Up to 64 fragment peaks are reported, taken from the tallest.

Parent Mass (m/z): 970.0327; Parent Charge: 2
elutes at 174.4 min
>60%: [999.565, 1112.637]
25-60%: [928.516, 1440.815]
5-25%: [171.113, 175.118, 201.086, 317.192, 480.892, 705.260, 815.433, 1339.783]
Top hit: GIAEQTNLLALNAAIEAAR (0.99)
Elemental formula: C83H143N25O28; Backbone bonds with an ion: 9 of 18; Neutral mass: 1938.051 Da
Ions assigned: 171.113 b2, 175.118 y1, 201.086 int. AE, 317.192 y3, 815.433 y8, 928.516 y9, 999.565 y10, 1112.637 y11, 1339.783 y13, 1440.815 y14

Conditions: organism=Pseudomonas aeruginosa PAO1. Sample conditions: material: cells; medium: M9 minimal medium; time: 16 h (mid-log phase). Protein digestion was performed with trypsin. Acquired on Q Exactive.